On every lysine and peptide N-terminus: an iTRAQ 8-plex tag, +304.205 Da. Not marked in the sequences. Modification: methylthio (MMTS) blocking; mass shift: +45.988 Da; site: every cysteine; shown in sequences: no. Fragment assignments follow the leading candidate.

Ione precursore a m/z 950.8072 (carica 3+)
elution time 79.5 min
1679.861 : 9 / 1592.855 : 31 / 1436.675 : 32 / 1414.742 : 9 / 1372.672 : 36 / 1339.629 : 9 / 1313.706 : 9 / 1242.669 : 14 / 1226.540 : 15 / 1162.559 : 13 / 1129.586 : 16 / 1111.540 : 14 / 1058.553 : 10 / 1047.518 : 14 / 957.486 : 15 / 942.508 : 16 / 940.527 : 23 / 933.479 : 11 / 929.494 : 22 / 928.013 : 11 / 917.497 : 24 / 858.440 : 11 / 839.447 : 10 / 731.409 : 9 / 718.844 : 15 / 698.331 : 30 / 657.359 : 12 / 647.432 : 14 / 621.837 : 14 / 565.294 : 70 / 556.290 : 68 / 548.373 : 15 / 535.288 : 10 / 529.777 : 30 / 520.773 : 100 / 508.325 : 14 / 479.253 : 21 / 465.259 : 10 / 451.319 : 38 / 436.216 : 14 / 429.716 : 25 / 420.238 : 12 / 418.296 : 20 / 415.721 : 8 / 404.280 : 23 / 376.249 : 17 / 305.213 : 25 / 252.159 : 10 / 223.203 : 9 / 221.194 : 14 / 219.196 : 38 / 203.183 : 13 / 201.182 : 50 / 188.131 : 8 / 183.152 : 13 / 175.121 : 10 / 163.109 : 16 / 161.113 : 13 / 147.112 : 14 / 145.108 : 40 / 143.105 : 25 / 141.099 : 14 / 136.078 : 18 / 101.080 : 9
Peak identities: b7-H2O^2+ (520.77), b8^2+ (565.29), b8-H2O^2+ (556.29), y13-CH4SO (1372.67), y13 (1436.68), b7^2+ (529.78), b5^2+ (429.72), intact tag (305.21), b6^2+ (479.25), b1 (376.25), b8 (1129.59), y13^2+ (718.84), y11 (1226.54), b6 (957.49), y4 (436.22), b9^2+ (621.84), b9 (1242.67), y10-CH4SO (1047.52), b10^2+ (657.36), b5 (858.44), b7 (1058.55), y1 (175.12), y5 (535.29), y12 (1339.63), y7-CH4SO (731.41), b11 (1414.74), b10 (1313.71)
Likeliest peptide: AHTDEVTAIATPIDNSDM[+15.9949]IVSSSR
Conf.: 99%
Mods: oxidation on M18
Molecular formula: C111[13C]7H196N33[15N]O45S
Monoisotopic mass: 2849.4020 Da
Backbone bonds with an ion: 13 of 23
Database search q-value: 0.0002

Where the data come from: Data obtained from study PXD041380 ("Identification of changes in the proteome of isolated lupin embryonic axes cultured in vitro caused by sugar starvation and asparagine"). The study's record names Lupinus albus and Lupinus mutabilis. The study asks how sugar starvation and asparagine feeding change the proteome of lupin embryonic axes, with a focus on lipid breakdown, peroxisomes and autophagy. Embryonic axes of white lupin and Andean lupin were isolated from imbibed seeds and cultured for 96 h in the dark on Heller medium with or without 60 mM sucrose, each with or without 35 mM asparagine. Proteins were compared by multiplexed iTRAQ labelling in three independent experiments. Recorded for this sample: material: embryonic axes; time: 96 h in vitro culture; medium: Heller medium. Cleaved with trypsin. Spectrometer: Q Exactive.